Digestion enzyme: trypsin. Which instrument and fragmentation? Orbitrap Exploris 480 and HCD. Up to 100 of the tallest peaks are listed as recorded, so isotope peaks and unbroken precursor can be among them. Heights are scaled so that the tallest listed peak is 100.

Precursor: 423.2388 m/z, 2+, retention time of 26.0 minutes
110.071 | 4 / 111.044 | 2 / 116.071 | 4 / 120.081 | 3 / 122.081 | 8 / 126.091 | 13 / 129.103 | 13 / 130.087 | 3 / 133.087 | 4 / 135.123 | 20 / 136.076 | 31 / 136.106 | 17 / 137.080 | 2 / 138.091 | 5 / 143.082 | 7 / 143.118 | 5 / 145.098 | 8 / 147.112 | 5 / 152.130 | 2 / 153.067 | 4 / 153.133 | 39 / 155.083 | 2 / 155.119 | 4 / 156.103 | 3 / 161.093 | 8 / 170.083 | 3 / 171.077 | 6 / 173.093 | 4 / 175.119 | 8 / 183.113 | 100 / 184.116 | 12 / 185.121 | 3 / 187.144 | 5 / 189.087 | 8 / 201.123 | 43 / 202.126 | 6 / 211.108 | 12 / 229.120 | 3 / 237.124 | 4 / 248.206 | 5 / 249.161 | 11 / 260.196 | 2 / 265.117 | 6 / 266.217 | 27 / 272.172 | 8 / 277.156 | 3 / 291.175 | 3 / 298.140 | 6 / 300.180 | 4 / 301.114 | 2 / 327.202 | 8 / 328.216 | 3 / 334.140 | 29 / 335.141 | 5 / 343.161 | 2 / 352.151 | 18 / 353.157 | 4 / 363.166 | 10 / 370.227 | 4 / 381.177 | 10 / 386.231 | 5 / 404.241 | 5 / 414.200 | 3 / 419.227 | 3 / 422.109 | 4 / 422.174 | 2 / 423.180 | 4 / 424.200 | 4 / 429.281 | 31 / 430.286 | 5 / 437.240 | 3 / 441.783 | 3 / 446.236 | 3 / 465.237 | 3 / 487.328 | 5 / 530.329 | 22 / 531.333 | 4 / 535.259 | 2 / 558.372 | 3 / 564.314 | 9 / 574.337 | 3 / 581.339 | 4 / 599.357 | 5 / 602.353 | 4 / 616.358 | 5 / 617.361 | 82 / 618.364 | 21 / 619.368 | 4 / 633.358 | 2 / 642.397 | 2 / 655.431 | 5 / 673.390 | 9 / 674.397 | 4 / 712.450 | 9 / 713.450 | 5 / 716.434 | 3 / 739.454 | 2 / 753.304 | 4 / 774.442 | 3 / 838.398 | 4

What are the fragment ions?
617.361 (y5+), 201.123 (a2+), 153.133 (y1+), 136.076 (Imm-Y), 429.281 (y3+), 334.140 (internal STY-H2O), 266.217 (y2+), 530.329 (y4+), 618.364 (y5+ isotope), 135.123 (y1-H2O+), 352.151 (internal STY), 136.106 (y1-NH3+), 211.108 (b2-H2O+), 202.126 (a2+ isotope), 298.140 (b3-H2O+), 430.286 (y3+ isotope), 335.141 (internal STY-H2O isotope), 248.206 (y2-H2O+), 619.368 (y5+ 2nd isotope), 353.157 (internal STY isotope), 531.333 (y4+ isotope), 300.180 (y5-H2O++), 229.120 (b2+), 465.237 (internal STYI), 716.434 (y6+), 137.080 (Imm-Y isotope)

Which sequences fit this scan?
EVSTYIK(+6) [99%]